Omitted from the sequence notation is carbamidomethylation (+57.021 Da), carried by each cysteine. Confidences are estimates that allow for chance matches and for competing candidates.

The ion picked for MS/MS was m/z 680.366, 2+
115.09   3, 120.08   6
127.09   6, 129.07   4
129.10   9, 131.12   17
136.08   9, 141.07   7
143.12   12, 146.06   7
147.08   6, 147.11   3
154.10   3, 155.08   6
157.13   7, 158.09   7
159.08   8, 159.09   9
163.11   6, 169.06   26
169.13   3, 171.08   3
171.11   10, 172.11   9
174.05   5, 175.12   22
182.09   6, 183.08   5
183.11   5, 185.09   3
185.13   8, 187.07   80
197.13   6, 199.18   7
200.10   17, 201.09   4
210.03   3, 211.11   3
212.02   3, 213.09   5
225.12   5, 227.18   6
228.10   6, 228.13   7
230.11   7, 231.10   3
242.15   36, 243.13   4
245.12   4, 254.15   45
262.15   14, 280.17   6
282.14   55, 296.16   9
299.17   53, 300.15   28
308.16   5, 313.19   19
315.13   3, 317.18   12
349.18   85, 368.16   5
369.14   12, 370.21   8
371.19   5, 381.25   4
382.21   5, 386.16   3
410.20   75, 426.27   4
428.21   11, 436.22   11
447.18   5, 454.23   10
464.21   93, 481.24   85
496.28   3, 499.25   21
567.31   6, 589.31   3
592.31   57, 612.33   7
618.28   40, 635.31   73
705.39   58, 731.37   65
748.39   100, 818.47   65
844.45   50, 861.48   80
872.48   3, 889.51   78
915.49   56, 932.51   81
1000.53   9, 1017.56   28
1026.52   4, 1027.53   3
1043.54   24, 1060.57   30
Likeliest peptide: EGLQALLK(carb)DSSR
ID confidence: 90%
Other candidates: nothing close
Formula: C56H98N18O21 | Calculated mass: 1358.7154 Da | Explained intensity: 69% | Backbone bonds with an ion: 10 of 11 | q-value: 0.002 | Organism: Synechococcus elongatus
Matched peaks: {"y1": 175.12, "y2": 262.15, "y3": 349.18, "y4": 464.21, "y5": 635.31, "y6": 748.39, "y7": 861.48, "y8": 932.51, "y9": 1060.57, "b2": 187.07, "b3": 300.15, "b4": 428.21, "b5": 499.25, "b6": 612.33, "y1-NH3": 158.09, "y2-NH3": 245.12, "y4-NH3": 447.18, "y5-NH3": 618.28, "y6-NH3": 731.37, "y7-NH3": 844.45, "y8-NH3": 915.49, "y9-NH3": 1043.54, "b2-H2O": 169.06, "b3-H2O": 282.14, "b4-H2O": 410.20, "b5-H2O": 481.24, "a2": 159.08, "int GL-CO": 143.12, "int AL-CO": 157.13, "int GL": 171.11, "int QA-CO": 172.11, "int AL": 185.13, "int LL-CO": 199.18, "int QA": 200.10, "int LL": 227.18, "int LQ": 242.15, "int GLQ": 299.17, "int LQA": 313.19, "int GLQA": 370.21, "int LQAL": 426.27}

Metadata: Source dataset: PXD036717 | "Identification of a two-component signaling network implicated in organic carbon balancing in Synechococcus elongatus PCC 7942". Sample origin: Synechococcus elongatus PCC 7942 = FACHB-805. The sample: strain: PCC 7942; material: cells; genotype: sucrose export strain (CscB-SPS); extract: streptavidin-enriched biotinylated proteins; comparison: ManS-APEX2 bait versus parent strain without fusion. The protein sample was treated with trypsin for digestion. Spectrometer: Q Exactive. These are deconvoluted peaks, so an ion of higher charge, the precursor included, can appear at its 1+ m/z.